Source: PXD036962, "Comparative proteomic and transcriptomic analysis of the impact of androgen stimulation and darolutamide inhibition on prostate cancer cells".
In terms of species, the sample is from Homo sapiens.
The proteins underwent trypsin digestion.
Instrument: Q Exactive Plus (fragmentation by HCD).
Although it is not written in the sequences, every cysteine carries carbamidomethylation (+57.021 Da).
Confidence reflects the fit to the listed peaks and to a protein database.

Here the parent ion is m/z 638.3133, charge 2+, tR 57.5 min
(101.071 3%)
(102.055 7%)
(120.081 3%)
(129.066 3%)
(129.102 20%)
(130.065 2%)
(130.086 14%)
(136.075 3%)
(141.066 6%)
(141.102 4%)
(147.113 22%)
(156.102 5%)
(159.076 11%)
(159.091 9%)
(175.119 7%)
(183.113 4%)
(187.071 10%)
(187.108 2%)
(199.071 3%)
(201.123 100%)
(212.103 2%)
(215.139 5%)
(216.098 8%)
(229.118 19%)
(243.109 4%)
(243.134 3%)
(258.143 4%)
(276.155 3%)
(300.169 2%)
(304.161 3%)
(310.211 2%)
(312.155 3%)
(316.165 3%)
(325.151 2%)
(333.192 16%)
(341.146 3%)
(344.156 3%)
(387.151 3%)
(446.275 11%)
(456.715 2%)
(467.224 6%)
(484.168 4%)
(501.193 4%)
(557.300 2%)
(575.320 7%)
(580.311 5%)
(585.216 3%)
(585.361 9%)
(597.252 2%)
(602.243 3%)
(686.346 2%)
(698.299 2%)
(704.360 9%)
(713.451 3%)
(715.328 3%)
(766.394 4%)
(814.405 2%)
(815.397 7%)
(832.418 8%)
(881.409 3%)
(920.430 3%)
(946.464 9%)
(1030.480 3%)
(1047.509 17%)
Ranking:
1. DITNQEELWK: 0.70
2. DITNQEEIWK: 0.30
I/L variants: identical fragment masses.
Observed mass: 1274.612 Da
Peak identities, taking the likeliest candidate: 101.071 is immonium Q, 102.055 is immonium E, 129.102 is y1-H2O, 130.086 is y1-NH3, 147.113 is y1, 159.091 is immonium W, 201.123 is a2, 215.139 is internal-IT, 216.098 is internal-TN, 229.118 is b2, 243.109 is internal-NQ, 243.134 is internal-EL, 300.169 is internal-LW, 312.155 is b3-H2O, 316.165 is y2-NH3, 333.192 is y2, 344.156 is internal-TNQ, 387.151 is internal-QEE, 446.275 is y3, 501.193 is internal-NQEE, 575.320 is y4, 686.346 is y5-H2O, 704.360 is y5, 814.405 is y6-H2O, 815.397 is y6-NH3, 832.418 is y6, 946.464 is y7, 1030.480 is y8-NH3, 1047.509 is y8